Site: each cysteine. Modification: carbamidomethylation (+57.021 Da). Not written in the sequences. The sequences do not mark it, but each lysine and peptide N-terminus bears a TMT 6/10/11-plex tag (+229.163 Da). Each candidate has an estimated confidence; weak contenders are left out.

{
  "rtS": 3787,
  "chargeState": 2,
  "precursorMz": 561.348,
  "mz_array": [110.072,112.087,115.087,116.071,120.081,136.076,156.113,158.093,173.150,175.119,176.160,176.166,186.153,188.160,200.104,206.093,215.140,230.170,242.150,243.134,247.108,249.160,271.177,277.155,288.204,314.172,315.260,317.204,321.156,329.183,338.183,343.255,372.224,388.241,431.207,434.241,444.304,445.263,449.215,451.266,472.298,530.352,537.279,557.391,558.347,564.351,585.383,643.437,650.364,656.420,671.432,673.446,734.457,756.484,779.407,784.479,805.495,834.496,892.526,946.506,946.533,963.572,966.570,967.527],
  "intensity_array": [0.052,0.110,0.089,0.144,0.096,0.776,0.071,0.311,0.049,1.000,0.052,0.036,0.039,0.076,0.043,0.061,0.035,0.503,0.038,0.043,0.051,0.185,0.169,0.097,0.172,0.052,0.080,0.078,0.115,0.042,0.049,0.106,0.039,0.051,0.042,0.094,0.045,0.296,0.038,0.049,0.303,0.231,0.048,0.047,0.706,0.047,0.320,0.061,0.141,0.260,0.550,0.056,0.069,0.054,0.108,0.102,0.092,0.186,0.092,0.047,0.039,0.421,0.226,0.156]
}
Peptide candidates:
1. NTILYIR (0.50)
2. NTILYLR (0.50)
Ion assignments (best match):
ion	m/z
y1	175.119
y2	288.204
y3	451.266
y4	564.351
b2	445.263
b3	558.347
b4	671.432
b5	834.496
y1-NH3	158.093
y2-NH3	271.177
y3-NH3	434.241
a3	530.352
a4	643.437
TI internal	215.140
LY-CO internal	249.160
LY internal	277.155
R-NH3 immonium	112.087
Y immonium	136.076
whole tag	230.170

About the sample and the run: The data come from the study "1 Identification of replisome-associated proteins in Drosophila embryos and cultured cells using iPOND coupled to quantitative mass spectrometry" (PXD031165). The sample under study is from Drosophila melanogaster. Experimental condition: extract: iPOND streptavidin pull-down of EdU-labelled nascent chromatin; multiplexed conditions: EdU pulse and thymidine chase replicates. For digestion, trypsin was used. Note that fragmentation was by HCD.